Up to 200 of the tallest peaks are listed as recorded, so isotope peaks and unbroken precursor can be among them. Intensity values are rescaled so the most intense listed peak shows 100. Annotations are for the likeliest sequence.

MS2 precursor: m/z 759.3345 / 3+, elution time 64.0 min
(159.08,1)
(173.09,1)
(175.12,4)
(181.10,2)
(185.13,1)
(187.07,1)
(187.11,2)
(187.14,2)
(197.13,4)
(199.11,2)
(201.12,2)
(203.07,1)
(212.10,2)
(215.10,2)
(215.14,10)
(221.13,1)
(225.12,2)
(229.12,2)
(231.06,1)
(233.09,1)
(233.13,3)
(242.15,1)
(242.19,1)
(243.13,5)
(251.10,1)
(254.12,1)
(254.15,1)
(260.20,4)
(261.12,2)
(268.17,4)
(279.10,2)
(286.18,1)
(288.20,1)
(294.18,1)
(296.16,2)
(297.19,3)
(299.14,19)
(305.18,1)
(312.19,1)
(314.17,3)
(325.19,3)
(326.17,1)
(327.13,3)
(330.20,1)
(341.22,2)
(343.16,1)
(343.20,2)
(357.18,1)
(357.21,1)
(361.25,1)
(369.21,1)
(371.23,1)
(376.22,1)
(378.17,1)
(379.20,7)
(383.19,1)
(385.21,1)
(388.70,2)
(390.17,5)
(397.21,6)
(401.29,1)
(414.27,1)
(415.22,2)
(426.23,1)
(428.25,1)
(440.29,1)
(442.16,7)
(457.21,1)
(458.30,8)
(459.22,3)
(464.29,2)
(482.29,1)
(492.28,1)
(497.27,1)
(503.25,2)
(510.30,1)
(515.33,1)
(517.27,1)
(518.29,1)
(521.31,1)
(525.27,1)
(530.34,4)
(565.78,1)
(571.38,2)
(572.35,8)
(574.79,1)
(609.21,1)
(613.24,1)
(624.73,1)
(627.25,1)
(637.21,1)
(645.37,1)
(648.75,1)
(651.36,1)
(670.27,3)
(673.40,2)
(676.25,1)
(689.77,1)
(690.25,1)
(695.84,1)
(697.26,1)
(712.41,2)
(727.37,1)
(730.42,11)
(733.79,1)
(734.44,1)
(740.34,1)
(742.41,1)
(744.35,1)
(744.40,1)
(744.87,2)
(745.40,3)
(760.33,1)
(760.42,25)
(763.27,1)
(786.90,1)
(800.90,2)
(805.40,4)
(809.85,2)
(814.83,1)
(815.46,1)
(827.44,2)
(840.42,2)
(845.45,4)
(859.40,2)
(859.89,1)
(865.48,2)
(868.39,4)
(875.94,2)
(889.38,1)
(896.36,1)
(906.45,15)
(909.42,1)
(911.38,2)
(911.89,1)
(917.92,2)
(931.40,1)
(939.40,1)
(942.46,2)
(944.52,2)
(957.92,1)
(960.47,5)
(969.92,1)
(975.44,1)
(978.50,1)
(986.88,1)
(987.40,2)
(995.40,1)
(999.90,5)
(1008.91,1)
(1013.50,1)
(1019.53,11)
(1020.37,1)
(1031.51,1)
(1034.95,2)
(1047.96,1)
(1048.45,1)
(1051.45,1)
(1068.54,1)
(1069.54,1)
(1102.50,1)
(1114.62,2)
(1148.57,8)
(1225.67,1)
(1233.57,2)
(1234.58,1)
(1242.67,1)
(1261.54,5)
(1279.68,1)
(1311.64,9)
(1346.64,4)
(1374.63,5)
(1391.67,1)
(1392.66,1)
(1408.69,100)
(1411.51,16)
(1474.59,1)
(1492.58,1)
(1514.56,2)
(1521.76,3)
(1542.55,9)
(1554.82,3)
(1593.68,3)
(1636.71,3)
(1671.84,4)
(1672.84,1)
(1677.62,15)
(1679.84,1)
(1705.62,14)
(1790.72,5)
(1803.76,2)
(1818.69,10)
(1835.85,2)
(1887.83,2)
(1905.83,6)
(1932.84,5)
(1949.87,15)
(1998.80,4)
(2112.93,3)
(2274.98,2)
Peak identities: 260.20 y2, 361.25 y3, 458.30 y4, 571.38 y5, 734.44 y6, 865.48 y7, 1636.71 y13, 868.39 y14++, 917.92 y15++, 1949.87 y16, 975.44 y16++, 2112.93 y17, 327.13 b2, 442.16 b3, 1411.51 b11, 1542.55 b12, 1705.62 b13, 1818.69 b14, 242.19 y2-H2O, 440.29 y4-H2O, 809.85 y13-H2O++, 909.42 y15-NH3++, 1932.84 y16-NH3, 1047.96 y17-H2O++, 1998.80 b16-H2O, 299.14 a2, 1514.56 a12, 1677.62 a13, 1790.72 a14, 294.18 LPT-H2O internal, 312.19 LPT internal, 314.17 DVV internal, 378.17 YDV internal, 415.22 DVVT internal
Best candidate: YYDVVTC(+57.02)QTQDMYLPTLK plus a calcium ion in place of two protons (+37.947 Da), site not determined (prob. 90%)

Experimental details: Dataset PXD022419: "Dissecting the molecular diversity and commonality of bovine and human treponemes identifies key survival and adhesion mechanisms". The sample: organism: Treponema phagedenis; material: cell pellet. The enzyme used for digestion was trypsin. The instrument was Q Exactive.